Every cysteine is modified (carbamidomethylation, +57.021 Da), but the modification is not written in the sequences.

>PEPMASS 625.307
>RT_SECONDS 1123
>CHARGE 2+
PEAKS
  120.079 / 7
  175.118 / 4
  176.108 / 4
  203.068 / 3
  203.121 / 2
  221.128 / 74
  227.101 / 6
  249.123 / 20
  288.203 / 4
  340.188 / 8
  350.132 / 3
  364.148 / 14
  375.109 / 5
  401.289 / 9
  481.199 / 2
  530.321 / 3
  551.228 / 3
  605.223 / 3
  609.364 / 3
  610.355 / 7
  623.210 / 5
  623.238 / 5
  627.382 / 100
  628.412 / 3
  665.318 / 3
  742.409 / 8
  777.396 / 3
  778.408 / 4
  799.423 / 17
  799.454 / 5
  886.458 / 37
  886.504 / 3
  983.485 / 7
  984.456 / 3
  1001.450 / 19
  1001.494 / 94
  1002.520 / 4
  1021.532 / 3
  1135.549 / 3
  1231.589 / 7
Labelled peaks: y5 at 627.382; y9 at 1001.494; a2 at 221.128; y8 at 886.458; b2 at 249.123; y7 at 799.423; b3 at 364.148; y3 at 401.289; y6 at 742.409; PEL internal at 340.188; Imm-F at 120.079; y9-H2O at 983.485; y5-NH3 at 610.355; PE internal at 227.101; DSGD internal at 375.109; b6 at 623.238; y1 at 175.118; y2 at 288.203; DS internal at 203.068; y5-H2O at 609.364; b6-H2O at 605.223; FDS internal at 350.132; y9-NH3 at 984.456; y4 at 530.321
Peptide: TFDSGDPELLR
Match confidence: 99%
Could also be: none
Calculated mass: 1248.5986 Da; Bonds covered: 9 of 10; Precursor neutral mass: 1248.599 Da; Order taken from the database: T1-F2

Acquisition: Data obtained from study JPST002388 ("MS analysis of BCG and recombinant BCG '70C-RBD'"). The protein sample was treated with trypsin for digestion. Instrument used: TripleTOF 5600.